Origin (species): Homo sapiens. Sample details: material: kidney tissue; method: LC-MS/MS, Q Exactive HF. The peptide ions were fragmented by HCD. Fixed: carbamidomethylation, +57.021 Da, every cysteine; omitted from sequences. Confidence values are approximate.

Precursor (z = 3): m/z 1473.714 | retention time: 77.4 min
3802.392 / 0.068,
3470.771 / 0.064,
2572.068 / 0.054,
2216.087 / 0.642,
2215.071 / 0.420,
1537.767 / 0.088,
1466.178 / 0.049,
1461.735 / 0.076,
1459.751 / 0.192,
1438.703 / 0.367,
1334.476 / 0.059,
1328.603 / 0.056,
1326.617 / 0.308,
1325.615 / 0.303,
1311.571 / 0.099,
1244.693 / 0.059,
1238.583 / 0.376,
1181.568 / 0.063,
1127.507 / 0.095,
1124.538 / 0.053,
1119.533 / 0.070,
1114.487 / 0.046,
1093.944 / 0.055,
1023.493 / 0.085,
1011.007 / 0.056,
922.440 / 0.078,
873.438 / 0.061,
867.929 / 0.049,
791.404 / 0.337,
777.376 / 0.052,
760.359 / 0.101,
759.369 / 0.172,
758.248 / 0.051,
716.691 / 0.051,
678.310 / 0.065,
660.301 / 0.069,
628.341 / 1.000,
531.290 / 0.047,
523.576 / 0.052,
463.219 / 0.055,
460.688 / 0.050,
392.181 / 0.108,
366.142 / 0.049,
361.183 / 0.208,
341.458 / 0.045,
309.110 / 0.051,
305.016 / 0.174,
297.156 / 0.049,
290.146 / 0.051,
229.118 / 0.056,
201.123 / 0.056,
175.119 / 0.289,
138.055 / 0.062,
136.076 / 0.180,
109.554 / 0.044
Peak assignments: immonium Y (136.08), y1 (175.12), internal-SI (201.12), internal-DI (229.12), y2 (290.15), y3 (361.18), internal-DLY (392.18), internal-DLYA (463.22), y5 (531.29), y6 (628.34), y7 (791.40), y17-H2O^2+ (867.93), y8 (922.44), y9 (1023.49), y10 (1124.54), y11 (1181.57), y12 (1238.58), y13 (1325.62), y13 M+1 (1326.62), y14 (1438.70), y15 (1537.77), y21 (2215.07), y21 M+1 (2216.09)
Peptide call: IHETTFNSIM[Oxidation]KCDVDIRKDLYANTVLSGGTTMYPGIADR
Chance of being right: 0.90
PTMs: oxidation on M10; Elemental formula: C190H304N52O63S3; Monoisotopic mass: 4418.1345 Da; Bonds covered: 15 of 38; Observed mass: 4418.120 Da